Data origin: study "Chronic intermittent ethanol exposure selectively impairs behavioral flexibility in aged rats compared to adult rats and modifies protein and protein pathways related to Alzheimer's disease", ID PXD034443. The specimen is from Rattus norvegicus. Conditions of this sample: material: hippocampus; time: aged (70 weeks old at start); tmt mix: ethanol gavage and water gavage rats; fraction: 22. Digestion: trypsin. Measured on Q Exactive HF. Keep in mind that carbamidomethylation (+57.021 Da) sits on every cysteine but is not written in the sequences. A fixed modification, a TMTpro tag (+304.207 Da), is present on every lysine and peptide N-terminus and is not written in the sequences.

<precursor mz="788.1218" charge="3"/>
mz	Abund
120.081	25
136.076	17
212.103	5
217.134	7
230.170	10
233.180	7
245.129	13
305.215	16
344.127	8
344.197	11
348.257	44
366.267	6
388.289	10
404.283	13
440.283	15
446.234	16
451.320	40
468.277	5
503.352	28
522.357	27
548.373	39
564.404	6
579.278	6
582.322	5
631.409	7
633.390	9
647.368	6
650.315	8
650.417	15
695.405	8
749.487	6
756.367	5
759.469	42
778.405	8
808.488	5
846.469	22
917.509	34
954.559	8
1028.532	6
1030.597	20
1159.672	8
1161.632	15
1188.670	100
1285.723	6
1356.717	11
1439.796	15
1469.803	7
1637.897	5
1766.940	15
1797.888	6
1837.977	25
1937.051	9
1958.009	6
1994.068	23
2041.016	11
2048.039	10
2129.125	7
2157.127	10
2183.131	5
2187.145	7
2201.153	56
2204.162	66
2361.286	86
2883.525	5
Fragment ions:
Imm-F 120.081
whole tag 305.215
int PMD 344.127
int PFV 344.197
b1 404.283
y1 451.320
b2 503.352
y2 548.373
y4 759.469
b5 846.469
b6 917.509
b7 1030.597
b8 1161.632
Best candidate: VVPMDALMPFVVPNPK (confidence 0.99)
Modified residues: only the fixed ones | Chemical formula: C98[13C]14H182N20[15N]4O26S2 | Calculated mass: 2361.3450 Da | Precursor error: -0.6 ppm | Explained intensity: 28% | Observed mass: 2361.344 Da | Cleavage: one end was not made by the enzyme